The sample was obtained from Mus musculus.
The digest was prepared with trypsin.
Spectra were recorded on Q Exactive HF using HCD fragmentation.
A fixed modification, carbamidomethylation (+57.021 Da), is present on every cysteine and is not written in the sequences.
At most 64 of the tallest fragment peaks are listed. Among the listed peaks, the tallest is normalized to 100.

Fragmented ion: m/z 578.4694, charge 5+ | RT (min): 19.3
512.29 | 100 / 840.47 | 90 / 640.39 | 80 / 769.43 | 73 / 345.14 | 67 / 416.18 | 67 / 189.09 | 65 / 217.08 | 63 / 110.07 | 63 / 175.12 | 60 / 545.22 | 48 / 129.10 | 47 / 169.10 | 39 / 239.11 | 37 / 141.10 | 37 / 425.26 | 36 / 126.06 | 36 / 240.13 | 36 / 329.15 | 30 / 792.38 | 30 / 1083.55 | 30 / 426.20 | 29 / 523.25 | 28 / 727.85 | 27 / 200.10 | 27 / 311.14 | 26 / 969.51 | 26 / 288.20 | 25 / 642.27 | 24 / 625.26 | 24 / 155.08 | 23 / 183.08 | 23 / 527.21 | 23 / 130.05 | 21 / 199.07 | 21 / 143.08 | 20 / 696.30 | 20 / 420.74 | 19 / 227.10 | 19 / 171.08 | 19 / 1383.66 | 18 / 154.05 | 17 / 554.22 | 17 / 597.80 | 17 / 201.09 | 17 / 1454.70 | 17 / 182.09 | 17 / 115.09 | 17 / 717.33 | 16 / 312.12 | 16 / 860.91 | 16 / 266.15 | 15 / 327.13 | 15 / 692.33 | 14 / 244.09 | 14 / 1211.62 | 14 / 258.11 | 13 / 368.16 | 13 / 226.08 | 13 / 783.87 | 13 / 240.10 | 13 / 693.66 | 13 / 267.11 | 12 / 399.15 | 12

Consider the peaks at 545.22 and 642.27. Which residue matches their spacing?
The distance between the peaks is 97.05, which fits the residue mass of proline (P), 97.05.

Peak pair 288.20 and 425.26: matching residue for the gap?
Observed difference: 137.06. Matching residue: histidine (H). Residue mass: 137.06.

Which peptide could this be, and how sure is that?
1) SEQAEPPAAADTHEAGDQNEAEKSHLR (near certain, 99%)

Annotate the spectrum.
175.12 → y1
288.20 → y2
425.26 → y3
512.29 → y4
640.39 → y5
769.43 → y6
840.47 → y7
420.74 → y7^2
969.51 → y8
1083.55 → y9
1211.62 → y10
1383.66 → y12
692.33 → y12^2
1454.70 → y13
727.85 → y13^2
792.38 → y14^2
860.91 → y15^2
693.66 → y19^3
717.33 → y20^3
217.08 → b2
345.14 → b3
416.18 → b4
545.22 → b5
642.27 → b6
597.80 → y10-NH3^2
783.87 → y14-NH3^2
199.07 → b2-H2O
327.13 → b3-H2O
399.15 → b4-NH3
527.21 → b5-H2O
189.09 → a2
115.09 → int(AA-CO)
141.10 → int(PA-CO)
143.08 → int(AA)
169.10 → int(PA)
183.08 → int(AE-H2O)
200.10 → int(QA)
201.09 → int(AE)
227.10 → int(EP)
239.11 → int(TH)
240.10 → int(EQ-H2O)
240.13 → int(PAA)
244.09 → int(DQ)
258.11 → int(EQ)
266.15 → int(PPA)
267.11 → int(HE)
311.14 → int(EQA-H2O)
329.15 → int(EQA)
368.16 → int(THE)
426.20 → int(QAEP)
523.25 → int(PPAAAD)
110.07 → H immonium

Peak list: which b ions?
b2, b3, b4, b5 and b6.

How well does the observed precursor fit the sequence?
Theory gives m/z 578.4667; the error is then +4.8 ppm.

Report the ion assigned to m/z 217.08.
m/z 217.08 is assigned as b2, that is, the first 2 residues (SE), charge 1+.

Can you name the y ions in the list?
y1, y2, y3, y4, y5, y6, y7, y8, y9, y10, y12, y13, y14, y15, y19 and y20.